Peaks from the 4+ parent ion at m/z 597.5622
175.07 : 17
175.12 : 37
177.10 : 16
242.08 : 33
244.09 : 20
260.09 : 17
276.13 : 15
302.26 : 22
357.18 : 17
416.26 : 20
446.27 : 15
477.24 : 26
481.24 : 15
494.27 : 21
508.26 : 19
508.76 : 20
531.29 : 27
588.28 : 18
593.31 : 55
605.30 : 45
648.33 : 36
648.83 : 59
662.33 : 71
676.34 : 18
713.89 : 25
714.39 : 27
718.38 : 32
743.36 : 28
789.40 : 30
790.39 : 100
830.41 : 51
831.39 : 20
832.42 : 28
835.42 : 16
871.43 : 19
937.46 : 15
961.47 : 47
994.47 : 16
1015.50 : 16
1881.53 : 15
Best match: KGGSFQLNELQGLK(+57.02)SC(+57.02)HTGLR
ID confidence: medium, 75%
Alternative assignments: something else (very low, 25%)
Observed mass: 2386.220 Da
Matched peaks: 648.83 y11-NH3++ | 593.31 y10++ | 961.47 b9+ | 605.30 b6+ | 175.12 y1+ | 648.33 y11-H2O++ | 718.38 b7+ | 743.36 y6+ | 832.42 b8+ | 714.39 y12++ isotope | 477.24 b5+ | 713.89 y12++ | 244.09 internal-NE | 508.76 y8++ isotope | 508.26 y8++ | 588.28 b6-NH3+ | 357.18 internal-LNE | 835.42 y14++ | 1015.50 y8+ | 446.27 y4+ | 481.24 b9++ | 276.13 internal-FQ

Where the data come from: The sample under study is from Homo sapiens. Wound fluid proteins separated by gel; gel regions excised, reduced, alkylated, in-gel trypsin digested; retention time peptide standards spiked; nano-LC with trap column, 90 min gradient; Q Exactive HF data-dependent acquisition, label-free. Conditions of this sample: material: wound fluid; clinical group: fingertip amputation wound; treatment: silicone finger cap. Protein digestion was performed with trypsin. Instrument for these spectra: Q Exactive HF.